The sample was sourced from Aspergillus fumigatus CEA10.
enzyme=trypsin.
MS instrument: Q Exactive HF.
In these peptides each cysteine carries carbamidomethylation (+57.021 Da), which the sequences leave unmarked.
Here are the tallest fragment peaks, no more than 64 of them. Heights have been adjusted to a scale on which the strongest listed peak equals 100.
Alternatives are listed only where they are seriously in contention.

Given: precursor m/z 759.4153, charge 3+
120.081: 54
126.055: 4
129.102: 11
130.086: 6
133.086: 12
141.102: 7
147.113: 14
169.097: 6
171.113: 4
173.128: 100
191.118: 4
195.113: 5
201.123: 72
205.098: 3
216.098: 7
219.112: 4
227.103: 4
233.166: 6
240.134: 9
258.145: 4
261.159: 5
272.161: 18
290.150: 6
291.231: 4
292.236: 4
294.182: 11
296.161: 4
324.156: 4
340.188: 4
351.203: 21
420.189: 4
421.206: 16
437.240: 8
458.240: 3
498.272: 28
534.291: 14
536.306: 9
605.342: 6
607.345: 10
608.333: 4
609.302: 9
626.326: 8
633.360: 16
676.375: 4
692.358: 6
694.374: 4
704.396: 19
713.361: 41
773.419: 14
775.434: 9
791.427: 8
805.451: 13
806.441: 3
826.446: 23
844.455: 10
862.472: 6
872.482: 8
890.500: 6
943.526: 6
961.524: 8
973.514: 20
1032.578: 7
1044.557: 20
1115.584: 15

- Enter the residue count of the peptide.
  It has 22 residues.

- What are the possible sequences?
  TVAPPPELVASVAAFLSQFGFK, secure, 99%

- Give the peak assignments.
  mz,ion
147.113,y1+
294.182,y2+
351.203,y3+
498.272,y4+
626.326,y5+
713.361,y6+
826.446,y7+
973.514,y8+
1044.557,y9+
1115.584,y10+
201.123,b2+
272.161,b3+
692.358,b7+
805.451,b8+
129.102,y1-H2O+
130.086,y1-NH3+
609.302,y5-NH3+
173.128,a2+
141.102,internal AP-CO
169.097,internal AP
171.113,internal VA
191.118,internal AF-CO
195.113,internal PP
205.098,internal FG
216.098,internal SQ
219.112,internal AF
227.103,internal PE
233.166,internal FL-CO
240.134,internal VAS-H2O
258.145,internal VAS
261.159,internal FL
290.150,internal AAF
324.156,internal PPE
340.188,internal PEL
420.189,internal SQFG
421.206,internal PPPE
437.240,internal PPEL
534.291,internal PPPEL
536.306,internal PPELV
607.345,internal PPELVA
633.360,internal PPPELV
120.081,Imm-F

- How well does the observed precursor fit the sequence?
  The mass error is -0.5 ppm, as the calculated m/z is 759.4157.

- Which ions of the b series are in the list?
  b2, b3, b7 and b8.

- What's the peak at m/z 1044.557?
  m/z 1044.557 is identified as y9+, representing the last 9 residues (AFLSQFGFK), charge 1+.